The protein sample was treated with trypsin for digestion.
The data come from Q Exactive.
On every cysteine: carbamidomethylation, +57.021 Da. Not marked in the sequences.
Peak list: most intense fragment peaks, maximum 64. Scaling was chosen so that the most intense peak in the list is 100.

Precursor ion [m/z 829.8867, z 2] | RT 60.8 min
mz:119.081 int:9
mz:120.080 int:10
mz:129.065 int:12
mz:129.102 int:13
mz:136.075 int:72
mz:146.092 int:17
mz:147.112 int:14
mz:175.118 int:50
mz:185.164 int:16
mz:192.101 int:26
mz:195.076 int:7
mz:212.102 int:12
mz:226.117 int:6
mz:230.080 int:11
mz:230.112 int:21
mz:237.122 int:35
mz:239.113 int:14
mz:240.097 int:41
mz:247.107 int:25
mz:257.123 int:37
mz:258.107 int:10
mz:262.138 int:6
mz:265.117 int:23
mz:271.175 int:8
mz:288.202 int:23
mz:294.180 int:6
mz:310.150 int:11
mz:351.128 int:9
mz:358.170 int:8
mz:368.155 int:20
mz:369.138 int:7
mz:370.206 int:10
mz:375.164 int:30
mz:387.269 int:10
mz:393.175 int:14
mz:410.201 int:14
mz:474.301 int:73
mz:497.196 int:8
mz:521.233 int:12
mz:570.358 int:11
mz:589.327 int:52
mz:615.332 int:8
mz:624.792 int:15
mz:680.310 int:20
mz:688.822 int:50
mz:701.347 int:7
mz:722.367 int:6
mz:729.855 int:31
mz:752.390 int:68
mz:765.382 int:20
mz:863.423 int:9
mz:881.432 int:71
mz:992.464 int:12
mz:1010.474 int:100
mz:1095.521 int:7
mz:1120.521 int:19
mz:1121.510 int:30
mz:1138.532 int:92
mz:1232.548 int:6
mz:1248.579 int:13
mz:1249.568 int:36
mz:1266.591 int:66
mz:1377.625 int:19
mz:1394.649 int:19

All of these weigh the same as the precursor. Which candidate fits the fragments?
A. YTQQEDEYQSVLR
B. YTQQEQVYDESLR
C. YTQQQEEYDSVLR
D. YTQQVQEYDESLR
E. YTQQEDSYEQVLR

C (YTQQQEEYDSVLR). A count of matched b and y ions gives 10 for A, 9 for B, 14 for C, 8 for D and 9 for E.

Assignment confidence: 99%
Peak assignments:
1010.474,y8
1138.532,y9
474.301,y4
136.075,imm. Y
881.432,y7
752.390,y6
1266.591,y10
589.327,y5
175.118,y1
688.822,y11-H2O++
240.097,internal QE-H2O
257.123,internal QQ
1249.568,y10-NH3
237.122,a2
375.164,b3-H2O
1121.510,y9-NH3
247.107,b2-H2O
288.202,y2
265.117,b2
230.112,internal TQ
1394.649,y11
1120.521,y9-H2O
1377.625,y11-NH3
624.792,y10-H2O++
393.175,b3
1248.579,y10-H2O
212.102,internal TQ-H2O
521.233,b4
992.464,y8-H2O
387.269,y3
258.107,internal QE
863.423,y7-H2O
358.170,internal TQQ
271.175,y2-NH3